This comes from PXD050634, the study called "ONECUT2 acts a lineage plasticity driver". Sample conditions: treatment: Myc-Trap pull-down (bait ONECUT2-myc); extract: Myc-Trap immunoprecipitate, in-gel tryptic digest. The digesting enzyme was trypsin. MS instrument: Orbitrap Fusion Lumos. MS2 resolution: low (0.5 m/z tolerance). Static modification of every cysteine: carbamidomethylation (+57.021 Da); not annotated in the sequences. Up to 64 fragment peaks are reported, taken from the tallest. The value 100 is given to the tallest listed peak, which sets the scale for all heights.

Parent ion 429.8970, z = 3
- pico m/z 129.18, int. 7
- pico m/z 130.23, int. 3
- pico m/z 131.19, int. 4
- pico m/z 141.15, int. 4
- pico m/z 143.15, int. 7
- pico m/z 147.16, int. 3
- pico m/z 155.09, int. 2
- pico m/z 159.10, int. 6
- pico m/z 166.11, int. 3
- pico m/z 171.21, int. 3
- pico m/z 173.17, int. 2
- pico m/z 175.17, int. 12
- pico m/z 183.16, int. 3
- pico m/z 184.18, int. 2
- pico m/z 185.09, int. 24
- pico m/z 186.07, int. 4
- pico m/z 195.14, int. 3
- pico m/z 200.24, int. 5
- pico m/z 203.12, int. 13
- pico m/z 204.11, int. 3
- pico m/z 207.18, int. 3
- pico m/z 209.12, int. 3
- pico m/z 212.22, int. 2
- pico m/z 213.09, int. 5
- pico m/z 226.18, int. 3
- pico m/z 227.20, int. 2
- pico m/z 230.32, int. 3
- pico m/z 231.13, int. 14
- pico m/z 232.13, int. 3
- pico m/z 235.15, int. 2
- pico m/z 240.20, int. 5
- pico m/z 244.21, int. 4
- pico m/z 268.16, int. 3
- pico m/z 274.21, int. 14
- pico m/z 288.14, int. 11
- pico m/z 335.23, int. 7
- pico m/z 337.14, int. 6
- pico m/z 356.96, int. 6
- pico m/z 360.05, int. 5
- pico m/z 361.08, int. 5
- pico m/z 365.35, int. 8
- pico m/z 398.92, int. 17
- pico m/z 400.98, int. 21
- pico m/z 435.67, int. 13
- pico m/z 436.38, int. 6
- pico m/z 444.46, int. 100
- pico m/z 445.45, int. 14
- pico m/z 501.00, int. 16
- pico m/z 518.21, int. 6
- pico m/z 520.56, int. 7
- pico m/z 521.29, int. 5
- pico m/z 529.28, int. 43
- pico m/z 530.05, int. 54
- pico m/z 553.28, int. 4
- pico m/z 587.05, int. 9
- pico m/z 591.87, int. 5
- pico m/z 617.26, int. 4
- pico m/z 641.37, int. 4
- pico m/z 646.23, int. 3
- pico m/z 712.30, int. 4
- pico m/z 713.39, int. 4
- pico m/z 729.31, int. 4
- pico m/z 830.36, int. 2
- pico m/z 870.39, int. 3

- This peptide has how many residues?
  The peptide has 12 residues.

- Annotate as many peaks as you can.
  175.17 [y1] | 203.12 [a2] | 213.09 [b2-H2O] | 231.13 [b2] | 288.14 [b3] | 365.35 [y6++] | 400.98 [y7++] | 444.46 [y8++] | 501.00 [y9++] | 529.28 [y10++] | 587.05 [y11++]

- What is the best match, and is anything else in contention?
  1) DDGLSAAARKQR [99%]

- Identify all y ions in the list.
  y1, y6, y7, y8, y9, y10 and y11.

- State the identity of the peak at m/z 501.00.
  Identity of m/z 501.00: y9++ - the last 9 residues (LSAAARKQR), charge 2+.